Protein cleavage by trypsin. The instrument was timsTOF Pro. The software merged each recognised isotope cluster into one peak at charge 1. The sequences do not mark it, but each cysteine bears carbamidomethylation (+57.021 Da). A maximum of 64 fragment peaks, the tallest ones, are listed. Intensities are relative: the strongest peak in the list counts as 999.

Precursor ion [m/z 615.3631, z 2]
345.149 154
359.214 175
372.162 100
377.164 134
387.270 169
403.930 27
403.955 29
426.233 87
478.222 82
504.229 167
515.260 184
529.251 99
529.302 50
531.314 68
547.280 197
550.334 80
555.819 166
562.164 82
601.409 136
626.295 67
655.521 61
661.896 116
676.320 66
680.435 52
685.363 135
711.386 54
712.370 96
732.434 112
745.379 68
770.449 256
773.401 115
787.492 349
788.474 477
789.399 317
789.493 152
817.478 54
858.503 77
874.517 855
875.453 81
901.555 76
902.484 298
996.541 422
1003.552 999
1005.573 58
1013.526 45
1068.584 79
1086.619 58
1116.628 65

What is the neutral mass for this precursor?
1228.712 Da, found by subtracting 1.00728 from the m/z and multiplying the difference by 2.

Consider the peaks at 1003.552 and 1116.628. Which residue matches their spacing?
The residue matching the gap of 113.076 is leucine or isoleucine (L/I), residue mass 113.084.

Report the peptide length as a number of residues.
The peptide has 10 residues.

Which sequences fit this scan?
LLESWLTLVR (prob. 0.99)

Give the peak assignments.
387.270,y3
601.409,y5
770.449,y6-NH3
787.492,y6
874.517,y7
1003.552,y8
1116.628,y9

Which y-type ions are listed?
y3, y5, y6, y7, y8 and y9.

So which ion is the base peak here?
Ion y8 is the peak at m/z 1003.552: the last 8 residues (ESWLTLVR), charge 1+.

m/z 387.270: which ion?
The signal at m/z 387.270 corresponds to y3, namely the last 3 residues (LVR), charge 1+.

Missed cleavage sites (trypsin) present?
No.